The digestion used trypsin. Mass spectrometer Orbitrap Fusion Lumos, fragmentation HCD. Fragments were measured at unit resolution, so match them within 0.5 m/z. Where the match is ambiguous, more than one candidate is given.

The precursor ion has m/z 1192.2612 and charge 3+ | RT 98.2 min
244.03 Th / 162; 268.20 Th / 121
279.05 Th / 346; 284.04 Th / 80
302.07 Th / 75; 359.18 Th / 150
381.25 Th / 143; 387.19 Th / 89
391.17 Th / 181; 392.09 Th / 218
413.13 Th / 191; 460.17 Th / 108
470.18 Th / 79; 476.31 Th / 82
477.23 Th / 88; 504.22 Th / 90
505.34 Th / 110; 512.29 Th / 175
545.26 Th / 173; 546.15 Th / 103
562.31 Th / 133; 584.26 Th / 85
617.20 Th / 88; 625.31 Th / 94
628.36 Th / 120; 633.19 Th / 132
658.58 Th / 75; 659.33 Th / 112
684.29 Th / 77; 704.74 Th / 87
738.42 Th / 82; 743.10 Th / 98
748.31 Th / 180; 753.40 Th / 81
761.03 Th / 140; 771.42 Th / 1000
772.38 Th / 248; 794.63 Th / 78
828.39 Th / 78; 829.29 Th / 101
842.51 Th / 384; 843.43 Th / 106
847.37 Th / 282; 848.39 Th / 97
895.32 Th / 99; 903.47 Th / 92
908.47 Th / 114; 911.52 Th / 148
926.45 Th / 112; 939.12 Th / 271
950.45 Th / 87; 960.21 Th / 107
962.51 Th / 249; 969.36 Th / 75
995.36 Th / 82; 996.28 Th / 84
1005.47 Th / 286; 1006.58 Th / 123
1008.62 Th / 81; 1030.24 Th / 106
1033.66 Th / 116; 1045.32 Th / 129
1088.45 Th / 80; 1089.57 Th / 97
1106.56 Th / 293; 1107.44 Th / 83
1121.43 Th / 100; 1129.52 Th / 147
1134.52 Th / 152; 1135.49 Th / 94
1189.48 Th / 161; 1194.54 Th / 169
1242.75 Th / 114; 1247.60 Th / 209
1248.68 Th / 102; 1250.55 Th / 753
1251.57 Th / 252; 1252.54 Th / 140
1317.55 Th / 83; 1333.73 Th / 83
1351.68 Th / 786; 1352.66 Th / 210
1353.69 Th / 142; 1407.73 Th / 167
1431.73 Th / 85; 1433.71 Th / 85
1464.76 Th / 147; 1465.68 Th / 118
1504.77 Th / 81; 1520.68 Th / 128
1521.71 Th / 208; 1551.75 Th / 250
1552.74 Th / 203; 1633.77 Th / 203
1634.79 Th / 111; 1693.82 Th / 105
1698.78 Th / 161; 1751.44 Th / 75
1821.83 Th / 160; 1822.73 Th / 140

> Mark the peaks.
359.18 is y3; 545.26 is y5; 771.42 is y7; 842.51 is y8; 1005.47 is y9; 1106.56 is y10; 1250.55 is y12; 1351.68 is y13; 1464.76 is y14; 1551.75 is y15; 1698.78 is y16; 279.05 is b2; 392.09 is b3; 505.34 is b4; 748.31 is b6; 847.37 is b7; 1134.52 is b10; 1247.60 is b11; 1407.73 is b12; 1520.68 is b13; 761.03 is b13++; 1633.77 is b14; 939.12 is b16++; 470.18 is y4-H2O; 753.40 is y7-H2O; 477.23 is a4; 962.51 is b8 or y18-H2O++; 772.38 is y7 13C; 843.43 is y8 13C; 848.39 is b7 13C; 1006.58 is y9 13C; 1107.44 is y10 13C; 1135.49 is b10 13C; 1248.68 is b11 13C; 1251.57 is y12 13C; 1352.66 is y13 13C; 1465.68 is y14 13C; 1552.74 is y15 13C; 1634.79 is b14 13C

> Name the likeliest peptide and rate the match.
* MFIIDKVDGDIC(cam)LLNEFSITGSTYAPEGEVLK (firm)

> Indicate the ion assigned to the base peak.
At m/z 771.42: y7, corresponding to the last 7 residues (PEGEVLK), charge 1+.